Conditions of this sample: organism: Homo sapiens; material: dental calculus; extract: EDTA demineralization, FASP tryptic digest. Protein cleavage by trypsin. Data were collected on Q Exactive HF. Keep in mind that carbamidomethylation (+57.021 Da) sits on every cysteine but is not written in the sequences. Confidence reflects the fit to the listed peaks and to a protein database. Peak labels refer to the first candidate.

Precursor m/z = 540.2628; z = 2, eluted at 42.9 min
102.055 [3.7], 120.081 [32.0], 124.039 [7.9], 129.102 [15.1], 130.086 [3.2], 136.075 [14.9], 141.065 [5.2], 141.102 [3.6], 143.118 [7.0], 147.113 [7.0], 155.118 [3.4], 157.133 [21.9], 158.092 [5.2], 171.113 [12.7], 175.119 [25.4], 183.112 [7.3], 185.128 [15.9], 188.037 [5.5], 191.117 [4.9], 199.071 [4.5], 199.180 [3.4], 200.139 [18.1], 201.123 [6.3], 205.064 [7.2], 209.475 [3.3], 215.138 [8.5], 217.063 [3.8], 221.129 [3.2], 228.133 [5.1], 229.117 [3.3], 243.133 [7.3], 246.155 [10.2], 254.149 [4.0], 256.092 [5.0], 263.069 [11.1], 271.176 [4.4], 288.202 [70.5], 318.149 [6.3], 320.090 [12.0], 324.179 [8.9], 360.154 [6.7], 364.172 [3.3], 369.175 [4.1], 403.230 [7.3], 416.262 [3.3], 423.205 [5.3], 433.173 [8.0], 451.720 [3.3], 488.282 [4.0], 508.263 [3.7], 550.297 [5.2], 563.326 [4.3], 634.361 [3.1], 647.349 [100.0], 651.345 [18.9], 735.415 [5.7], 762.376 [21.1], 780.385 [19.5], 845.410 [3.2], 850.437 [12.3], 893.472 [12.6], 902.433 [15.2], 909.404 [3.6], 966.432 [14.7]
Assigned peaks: {"175.119": "y(1)", "288.202": "y(2)", "403.230": "y(3)", "550.297": "y(4)", "647.349": "y(5)", "324.179": "y(5)^2", "762.376": "y(6)", "909.404": "y(7)", "966.432": "y(8)", "171.113": "b(2)", "318.149": "b(3)", "433.173": "b(4)", "158.092": "y(1)-NH3", "271.176": "y(2)-NH3", "845.410": "y(7)-CH4SO", "902.433": "y(8)-CH4SO", "254.149": "b(3)-CH4SO", "369.175": "b(4)-CH4SO", "143.118": "a(2)", "508.263": "prec-CH4SO^2", "201.123": "int. DL-CO", "205.064": "int. GM[+15.9949]", "229.117": "int. DL", "263.069": "int. M[+15.9949]D", "320.090": "int. GM[+15.9949]D", "360.154": "int. DPF", "120.081": "Imm-F"}
Best hit: LGM[+15.9949]DPFDLR, 99%
PTMs: oxidation on M3
Chemical formula: C47H74N12O15S
Mass error: -0.6 ppm
Matched intensity: 59%
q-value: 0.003
Residues the ladder does not order: none